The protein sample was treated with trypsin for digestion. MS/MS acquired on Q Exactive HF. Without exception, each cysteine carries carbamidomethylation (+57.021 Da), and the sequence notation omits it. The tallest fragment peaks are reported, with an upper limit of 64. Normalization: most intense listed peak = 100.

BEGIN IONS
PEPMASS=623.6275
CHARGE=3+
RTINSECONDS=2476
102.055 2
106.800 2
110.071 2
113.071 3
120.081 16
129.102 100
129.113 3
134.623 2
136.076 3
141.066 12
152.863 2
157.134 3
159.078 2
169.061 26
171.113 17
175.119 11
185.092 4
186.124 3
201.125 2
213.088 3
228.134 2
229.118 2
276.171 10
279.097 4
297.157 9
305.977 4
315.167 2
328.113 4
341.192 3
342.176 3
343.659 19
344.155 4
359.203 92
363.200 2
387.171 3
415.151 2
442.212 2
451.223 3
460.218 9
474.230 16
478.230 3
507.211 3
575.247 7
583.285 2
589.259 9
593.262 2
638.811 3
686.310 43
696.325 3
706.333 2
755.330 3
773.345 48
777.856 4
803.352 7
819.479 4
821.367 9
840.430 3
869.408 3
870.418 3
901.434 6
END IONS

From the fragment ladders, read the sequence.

Precursor: m/z 623.6275; charge: 3+; neutral mass: 1867.861 Da.

Reading the y ions from the C-terminus, with water plus a proton (19.018) as the start:
y1 175.119: +156.101 = R
y3 359.203: +184.084 = a gap consistent with P + S
y4 474.230: +115.027 = D
y5 589.259: +115.029 = D
y6 686.310: +97.051 = P
y7 773.345: +87.035 = S
y8 901.434: +128.089 = K
How far from the last y ion to MH+? 967.43 = an unread stretch

b-ion ladder, read starting at the N-terminus, from a single proton (1.007):
b? 315.167: +314.160 = a gap consistent with K + W
b? 478.230: +163.063 = Y
b? 593.262: +115.032 = D
b? 706.333: +113.071 = L/I
b? 821.367: +115.034 = D

The complement of y 901.434 lies 147.07 from b 821.367: F

From these steps alone: {314.160}YDLDFKSPDD{184.084}R. Each L may be isoleucine.

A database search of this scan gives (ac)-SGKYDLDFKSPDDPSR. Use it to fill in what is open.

314.160 = (ac)-SGK (calculated 314.159)
184.084 = PS (calculated 184.085)
Peptide mass: 1867.859 Da (calculated).

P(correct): 90%
Annotation: y1 (175.12) | y3 (359.20) | y4 (474.23) | y5 (589.26) | y6 (686.31) | y6^2 (343.66) | y7 (773.35) | y7^2 (387.17) | y8 (901.43) | y8^2 (451.22) | y11^2 (638.81) | y12^2 (696.33) | y13^2 (777.86) | y15^2 (870.42) | b3 (315.17) | b4 (478.23) | b5 (593.26) | b6 (706.33) | b7 (821.37) | y3-H2O (341.19) | y3-NH3 (342.18) | y7-H2O (755.33) | y8-H2O^2 (442.21) | b2-H2O (169.06) | b3-H2O (297.16) | b4-H2O (460.22) | b5-H2O (575.25) | b7-H2O (803.35) | b10-H2O^2 (583.29) | a1 (102.06) | a2 (159.08) | int. SP (185.09) | int. GK (186.12) | int. DL-CO (201.13) | int. PD (213.09) | int. DL (229.12) | int. FK (276.17) | int. YD (279.10) | int. PDD (328.11) | int. FKS (363.20) | int. YDLD (507.21) | imm(F) (120.08) | imm(R) (129.11) | imm(Y) (136.08)